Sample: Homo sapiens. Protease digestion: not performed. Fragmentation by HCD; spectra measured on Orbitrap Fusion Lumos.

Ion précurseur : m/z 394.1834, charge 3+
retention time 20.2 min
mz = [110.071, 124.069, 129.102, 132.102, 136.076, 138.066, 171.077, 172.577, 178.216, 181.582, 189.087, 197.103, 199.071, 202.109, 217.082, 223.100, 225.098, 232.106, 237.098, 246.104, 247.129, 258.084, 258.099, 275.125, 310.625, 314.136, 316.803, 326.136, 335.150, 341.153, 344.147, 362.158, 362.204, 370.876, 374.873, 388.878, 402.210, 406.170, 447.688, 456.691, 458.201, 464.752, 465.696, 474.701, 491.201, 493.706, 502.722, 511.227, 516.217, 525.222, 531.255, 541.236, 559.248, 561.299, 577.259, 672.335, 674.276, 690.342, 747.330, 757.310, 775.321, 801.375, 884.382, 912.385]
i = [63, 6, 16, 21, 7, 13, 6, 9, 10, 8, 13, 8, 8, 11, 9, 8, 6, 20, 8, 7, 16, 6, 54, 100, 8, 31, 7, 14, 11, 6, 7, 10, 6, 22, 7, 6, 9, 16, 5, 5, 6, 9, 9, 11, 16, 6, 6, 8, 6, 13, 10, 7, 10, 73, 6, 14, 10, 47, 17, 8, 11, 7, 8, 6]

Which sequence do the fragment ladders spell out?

Converting the precursor at m/z 394.1834 (3+) to neutral mass gives 1179.528 Da.

We read the y series from the C-terminus, starting from water plus a proton (19.018):
y1 132.102: +113.084 = L/I
y? 561.299: +429.197 = unidentified residues
y? 690.342: +129.043 = E
MH+ minus the last y ion: 490.19 = unidentified residues

Stepping through the b ions from the N-terminus, beginning from a proton (1.007):
b2 275.125: +274.118 = maybe H + H
b3 362.158: +87.033 = S
b4 491.201: +129.043 = E

The steps fix <gap 274.118>SEE<gap 429.197>L, where a mass stands for residues that they leave open. Any L could be I.

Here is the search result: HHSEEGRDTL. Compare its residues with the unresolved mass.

- HH: calculated 274.118, observed 274.118
- GRDT: calculated 429.197, observed 429.197
Whole peptide: calculated 1179.527 Da, measured 1179.528.

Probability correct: 99%
What each peak is: 275.125: b2, 561.299: y5, 110.071: immonium H, 690.342: y6, 132.102: y1, 491.201: b4, 247.129: a2, 672.335: y6-H2O, 138.066: b2++, 189.087: SE-CO internal, 525.222: b9++, 474.701: b8++, 362.158: b3, 465.696: b8-H2O++, 172.577: b3-H2O++, 217.082: SE internal, 181.582: b3++, 197.103: HS-CO internal, 237.098: b4-H2O++, 199.071: SE-H2O internal, 310.625: b5++, 344.147: b3-H2O, 246.104: b4++, 801.375: y7-H2O, 458.201: EGRD internal, 225.098: HS internal, 516.217: b9-H2O++